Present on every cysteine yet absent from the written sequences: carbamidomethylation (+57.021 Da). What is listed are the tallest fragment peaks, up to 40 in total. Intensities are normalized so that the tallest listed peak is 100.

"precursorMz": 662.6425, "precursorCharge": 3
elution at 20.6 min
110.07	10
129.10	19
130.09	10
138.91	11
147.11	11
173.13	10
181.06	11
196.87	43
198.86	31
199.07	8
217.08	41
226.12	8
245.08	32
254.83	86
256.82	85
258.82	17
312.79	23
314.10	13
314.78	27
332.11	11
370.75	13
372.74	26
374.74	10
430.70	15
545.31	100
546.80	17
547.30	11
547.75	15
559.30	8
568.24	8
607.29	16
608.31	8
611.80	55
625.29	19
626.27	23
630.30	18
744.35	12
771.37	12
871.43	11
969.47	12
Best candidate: DESIDKQNSPQHEETTK
Estimated probability: 90%
Formula: C80H128N24O35 | Matched intensity: 23% | Bonds covered: 7 of 16 | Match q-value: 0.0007 | Measured neutral mass: 1984.906 Da | Peptide ends: one end was not made by the enzyme | Order not fixed by the main ion series: D1-E2, D5-S9, P10-Q11, E13-T16
Fragment annotation: {"110.07": "imm. H", "129.10": "y_1-H2O", "130.09": "y_1-NH3", "147.11": "y_1", "217.08": "a_2", "245.08": "b_2", "314.10": "b_3-H2O", "332.11": "b_3", "607.29": "y_5", "744.35": "y_6", "771.37": "y_13++", "871.43": "y_15++", "969.47": "y_8"}

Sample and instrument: Sample: Candida albicans. Proteolysis: trypsin. Which instrument and fragmentation? LTQ Orbitrap Elite and HCD.